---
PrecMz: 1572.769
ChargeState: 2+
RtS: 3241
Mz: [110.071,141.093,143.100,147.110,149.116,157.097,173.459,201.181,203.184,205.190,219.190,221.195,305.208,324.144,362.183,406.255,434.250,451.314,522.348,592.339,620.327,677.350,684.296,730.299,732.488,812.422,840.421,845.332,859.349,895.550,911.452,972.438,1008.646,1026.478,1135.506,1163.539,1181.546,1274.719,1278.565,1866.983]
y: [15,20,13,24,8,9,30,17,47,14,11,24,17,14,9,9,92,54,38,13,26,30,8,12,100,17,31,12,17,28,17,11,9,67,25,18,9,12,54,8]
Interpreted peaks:
- y1, 451.314
- y2, 522.348
- y4, 732.488
- y5, 895.550
- y6, 1008.646
- y8, 1274.719
- y13, 1866.983
- b1, 434.250
- b2, 620.327
- b3, 677.350
- b4, 840.421
- b5, 911.452
- b6, 1026.478
- b7, 1163.539
- b8, 1278.565
- a1, 406.255
- a2, 592.339
- a4, 812.422
- int. HW, 324.144
- immonium H, 110.071
Possible peptides:
- (+304.21)-EWGYADHN(+0.98)GPDHWHELYPIAK(+304.21) (prob. 99%)
Formula: C132[13C]14H202N36[15N]2O40; Monoisotopic mass: 3143.5351 Da; Share of listed intensity explained: 66%; Backbone bonds with an ion: 14 of 20; Neutral mass: 3143.523 Da

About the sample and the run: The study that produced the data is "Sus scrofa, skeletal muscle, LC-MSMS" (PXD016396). Organism of origin: Sus scrofa domesticus. Recorded for this sample: run type: fraction series; strain: Duroc x Landrace x Large White crossbred; material: longissimus dorsi skeletal muscle; multiplexed diets: control (1.31% lysine), lysine deficiency (0.83% lysine), lysine rescue, pooled reference; fraction: 12. The proteins were cleaved with trypsin. Fragmentation: HCD; instrument: Orbitrap Fusion.